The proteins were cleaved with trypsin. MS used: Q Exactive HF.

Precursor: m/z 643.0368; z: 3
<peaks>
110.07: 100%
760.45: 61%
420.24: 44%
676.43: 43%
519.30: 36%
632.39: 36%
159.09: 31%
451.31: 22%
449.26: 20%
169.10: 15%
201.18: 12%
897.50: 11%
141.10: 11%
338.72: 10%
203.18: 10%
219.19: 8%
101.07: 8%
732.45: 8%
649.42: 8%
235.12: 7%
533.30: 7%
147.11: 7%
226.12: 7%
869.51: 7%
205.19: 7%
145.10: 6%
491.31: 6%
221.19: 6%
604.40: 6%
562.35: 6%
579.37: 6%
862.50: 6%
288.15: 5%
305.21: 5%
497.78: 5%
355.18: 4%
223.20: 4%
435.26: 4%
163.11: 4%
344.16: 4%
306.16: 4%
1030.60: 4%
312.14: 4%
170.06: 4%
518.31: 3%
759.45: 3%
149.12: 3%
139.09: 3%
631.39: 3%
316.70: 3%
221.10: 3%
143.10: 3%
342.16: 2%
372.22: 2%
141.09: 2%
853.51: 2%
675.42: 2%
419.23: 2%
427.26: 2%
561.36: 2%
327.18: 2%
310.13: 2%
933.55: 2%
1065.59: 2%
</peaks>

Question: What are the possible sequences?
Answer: [+304.2054]-DVLQHPAWPQK[+304.2054]
How sure: near certain
Close rivals: none found

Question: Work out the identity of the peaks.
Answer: 110.07 [imm. H], 760.45 [b4], 420.24 [b1], 676.43 [y3], 519.30 [b2], 632.39 [b3], 159.09 [imm. W], 451.31 [y1], 449.26 [b5^2], 169.10 [int(PA)], 897.50 [b5], 338.72 [y3^2], 101.07 [imm. Q], 732.45 [a4], 235.12 [int(HP)], 533.30 [b7^2], 226.12 [int(PQ)], 869.51 [a5], 491.31 [a2], 604.40 [a3], 562.35 [y2-NH3], 579.37 [y2], 862.50 [y4], 497.78 [b6^2], 355.18 [int(PAW)], 306.16 [int(HPA)], 1030.60 [y6], 933.55 [y5], 1065.59 [b7]